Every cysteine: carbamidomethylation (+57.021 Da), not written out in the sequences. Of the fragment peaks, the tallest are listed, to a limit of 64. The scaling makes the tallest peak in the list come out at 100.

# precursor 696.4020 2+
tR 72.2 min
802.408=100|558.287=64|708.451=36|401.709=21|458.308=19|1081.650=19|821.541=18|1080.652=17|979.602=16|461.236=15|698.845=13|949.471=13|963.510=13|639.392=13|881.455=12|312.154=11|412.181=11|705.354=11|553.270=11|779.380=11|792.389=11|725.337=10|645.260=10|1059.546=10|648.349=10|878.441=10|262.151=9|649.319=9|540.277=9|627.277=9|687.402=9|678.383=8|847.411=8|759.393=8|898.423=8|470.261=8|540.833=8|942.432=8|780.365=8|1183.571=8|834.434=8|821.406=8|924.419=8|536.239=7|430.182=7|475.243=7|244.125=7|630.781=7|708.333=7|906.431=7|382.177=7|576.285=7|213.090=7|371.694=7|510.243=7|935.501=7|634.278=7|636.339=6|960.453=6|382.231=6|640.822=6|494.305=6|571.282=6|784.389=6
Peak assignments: 213.090 (b2), 312.154 (b3), 458.308 (y4), 540.833 (y10^2), 553.270 (b6-H2O), 571.282 (b6), 687.402 (parent-H2O^2), 708.451 (y6), 821.406 (b8), 821.541 (y7), 979.602 (y9), 1080.652 (y10), 1081.650 (y10 13C)
Proposed sequence: DPVTSALHIILGR
Est. probability: 99%
Modifications: none | Calculated monoisotopic mass: 1390.7932 Da | Intensity explained: 23% | Backbone bonds with an ion: 7 of 12 | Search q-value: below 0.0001 | Neutral mass: 1390.789 Da | Stretches of unproven order: D1-P2, S5-A6, I10-R13

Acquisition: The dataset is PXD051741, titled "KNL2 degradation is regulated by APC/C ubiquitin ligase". organism=Arabidopsis thaliana. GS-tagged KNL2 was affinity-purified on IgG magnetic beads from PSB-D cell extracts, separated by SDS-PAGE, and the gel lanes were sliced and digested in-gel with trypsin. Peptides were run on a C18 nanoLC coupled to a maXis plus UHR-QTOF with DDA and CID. Recorded for this sample: extract: IgG bead affinity purification, in-gel tryptic digest. Proteolysis: trypsin. Data acquired on maXis.